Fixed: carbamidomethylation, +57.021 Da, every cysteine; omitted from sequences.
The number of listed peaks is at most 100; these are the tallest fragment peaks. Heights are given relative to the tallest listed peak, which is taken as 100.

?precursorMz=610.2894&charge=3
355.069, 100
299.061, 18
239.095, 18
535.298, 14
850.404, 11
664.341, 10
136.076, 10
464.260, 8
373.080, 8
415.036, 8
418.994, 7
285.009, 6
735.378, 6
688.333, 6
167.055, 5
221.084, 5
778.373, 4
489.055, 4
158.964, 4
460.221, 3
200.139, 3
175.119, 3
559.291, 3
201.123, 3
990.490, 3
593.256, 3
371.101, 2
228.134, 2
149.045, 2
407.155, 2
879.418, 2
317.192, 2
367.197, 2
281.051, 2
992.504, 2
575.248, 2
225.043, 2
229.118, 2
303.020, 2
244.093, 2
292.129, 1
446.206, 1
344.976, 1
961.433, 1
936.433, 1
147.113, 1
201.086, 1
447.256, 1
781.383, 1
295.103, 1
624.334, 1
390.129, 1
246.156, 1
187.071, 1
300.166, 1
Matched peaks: [(136.076, "imm Y"), (175.119, "y1"), (246.156, "y2"), (300.166, "y3-17"), (317.192, "y3"), (407.155, "internal YQD"), (446.206, "internal AQM(+15.99)V"), (460.221, "b4"), (464.260, "y4"), (535.298, "y5"), (559.291, "b5"), (624.334, "b6-64"), (664.341, "y6"), (688.333, "b6"), (735.378, "y7"), (850.404, "y8")]
ID: IAQM(+15.99)VEYQDAEAFAAR 99%
PTMs: oxidation on M4; Intensity explained: 26%; Bond coverage: 11 of 15; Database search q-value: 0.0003; Order not fixed by the main ion series: I1-M4, Y7-Q8

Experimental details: The sample comes from Nitrososphaera viennensis EN76. Experimental condition: strain: EN76; material: membrane fraction; medium: freshwater medium with ammonium chloride and pyruvate; setting: continuous bioreactor culture; extract: n-dodecyl-beta-D-maltoside solubilised membrane proteins, gel bands. Protease for the digest: trypsin. Which instrument? Q Exactive HF. Note that fragments of known charge are reported as if singly charged.